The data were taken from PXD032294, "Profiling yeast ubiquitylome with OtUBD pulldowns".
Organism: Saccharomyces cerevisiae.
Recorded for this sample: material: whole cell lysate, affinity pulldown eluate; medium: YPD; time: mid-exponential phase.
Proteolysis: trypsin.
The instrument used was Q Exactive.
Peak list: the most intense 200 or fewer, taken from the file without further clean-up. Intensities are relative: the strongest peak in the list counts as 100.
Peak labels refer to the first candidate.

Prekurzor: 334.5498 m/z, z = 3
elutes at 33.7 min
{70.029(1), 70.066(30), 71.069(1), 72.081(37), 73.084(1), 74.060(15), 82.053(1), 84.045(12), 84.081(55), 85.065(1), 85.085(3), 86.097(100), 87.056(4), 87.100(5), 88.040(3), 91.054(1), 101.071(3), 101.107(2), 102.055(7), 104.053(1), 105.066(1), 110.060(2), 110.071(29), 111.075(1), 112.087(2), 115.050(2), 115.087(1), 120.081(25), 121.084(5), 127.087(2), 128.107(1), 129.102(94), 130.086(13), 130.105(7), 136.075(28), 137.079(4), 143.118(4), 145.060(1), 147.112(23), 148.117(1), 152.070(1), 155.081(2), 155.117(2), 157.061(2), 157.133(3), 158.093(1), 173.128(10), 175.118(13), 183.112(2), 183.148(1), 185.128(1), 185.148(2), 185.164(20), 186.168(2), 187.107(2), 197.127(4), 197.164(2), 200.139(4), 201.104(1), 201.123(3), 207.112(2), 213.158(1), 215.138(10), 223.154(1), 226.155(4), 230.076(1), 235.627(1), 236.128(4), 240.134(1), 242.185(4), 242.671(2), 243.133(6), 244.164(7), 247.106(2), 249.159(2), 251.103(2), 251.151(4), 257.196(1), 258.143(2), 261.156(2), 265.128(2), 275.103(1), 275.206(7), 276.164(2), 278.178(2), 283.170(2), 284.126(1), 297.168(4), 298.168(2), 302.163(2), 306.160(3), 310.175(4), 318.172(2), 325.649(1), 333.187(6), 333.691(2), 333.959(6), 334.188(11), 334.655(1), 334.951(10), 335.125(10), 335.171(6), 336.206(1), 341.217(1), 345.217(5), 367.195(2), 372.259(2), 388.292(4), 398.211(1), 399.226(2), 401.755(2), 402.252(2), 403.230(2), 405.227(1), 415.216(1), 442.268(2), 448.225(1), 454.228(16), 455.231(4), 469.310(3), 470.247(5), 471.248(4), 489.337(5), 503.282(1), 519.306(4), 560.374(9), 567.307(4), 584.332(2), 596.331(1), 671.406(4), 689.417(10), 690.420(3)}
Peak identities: 147.112 y1+, 74.060 y1++, 275.206 y2+, 388.292 y3+, 489.337 y4+, 560.374 y5+, 689.417 y6+, 345.217 y6++, 401.755 y7++, 200.139 b2+, 442.268 b4+, 129.102 y1-H2O+, 130.086 y1-NH3+, 257.196 y2-H2O+, 671.406 y6-H2O+, 336.206 y6-H2O++, 183.112 b2-NH3+, 596.331 b6-H2O+, 415.216 int. IEAT, 84.045 imm(E-H2O), 84.081 imm(K-NH3), 86.097 imm(L/I), 101.107 imm(K), 102.055 imm(E), 85.085 imm(K-NH3) isotope, 87.100 imm(L/I) isotope, 130.105 y1-H2O+ isotope, 148.117 y1+ isotope, 690.420 y6+ isotope
Top hit: AKIEATLKK - secure
Calculated mass: 1000.6281 Da; Mass error: -0.5 ppm; Intensity explained: 47%; Cleavages seen: 7 of 8; Source protein: Vacuolar protein sorting-associated protein 1 (VPS1, P21576); Protein's organism: Saccharomyces cerevisiae; Measured neutral mass: 1000.628 Da; Stretches of unproven order: A1-K2